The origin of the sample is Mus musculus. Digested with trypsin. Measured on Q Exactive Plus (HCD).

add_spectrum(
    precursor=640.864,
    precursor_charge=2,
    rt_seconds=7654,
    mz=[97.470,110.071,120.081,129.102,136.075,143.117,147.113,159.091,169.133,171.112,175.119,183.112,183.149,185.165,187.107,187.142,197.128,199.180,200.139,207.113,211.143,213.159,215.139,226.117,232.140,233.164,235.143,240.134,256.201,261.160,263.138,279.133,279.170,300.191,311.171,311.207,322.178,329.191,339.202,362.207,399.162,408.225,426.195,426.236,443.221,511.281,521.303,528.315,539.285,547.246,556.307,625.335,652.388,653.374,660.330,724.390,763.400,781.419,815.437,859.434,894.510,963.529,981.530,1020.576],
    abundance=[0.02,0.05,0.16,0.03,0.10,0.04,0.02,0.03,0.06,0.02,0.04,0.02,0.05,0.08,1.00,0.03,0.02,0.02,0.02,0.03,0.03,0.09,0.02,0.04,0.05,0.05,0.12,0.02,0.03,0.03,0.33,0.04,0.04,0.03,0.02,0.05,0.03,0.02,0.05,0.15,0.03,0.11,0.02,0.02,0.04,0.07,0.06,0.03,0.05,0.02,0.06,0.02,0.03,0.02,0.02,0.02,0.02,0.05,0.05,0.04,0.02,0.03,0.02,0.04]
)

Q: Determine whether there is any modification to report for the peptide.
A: No, there is none to report.

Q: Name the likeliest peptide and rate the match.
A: LGASNLPAGISLPA - 0.99

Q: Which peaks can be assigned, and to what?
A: 187.107 -> y2, 300.191 -> y3, 171.112 -> b2, 443.221 -> b5, 556.307 -> b6, 724.390 -> b8, 781.419 -> b9, 894.510 -> b10, 981.530 -> b11, 311.171 -> b4-H2O, 426.195 -> b5-NH3, 539.285 -> b6-NH3, 763.400 -> b9-H2O, 963.529 -> b11-H2O, 143.117 -> a2, 528.315 -> a6, 226.117 -> internal-PAG, 339.202 -> internal-LPAG, 426.236 -> internal-PAGIS

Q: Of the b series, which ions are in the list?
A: b2, b5, b6, b8, b9, b10 and b11.

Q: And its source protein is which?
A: Amino acid transporter heavy chain SLC3A2 (Slc3a2, P10852), residues 471 to 484.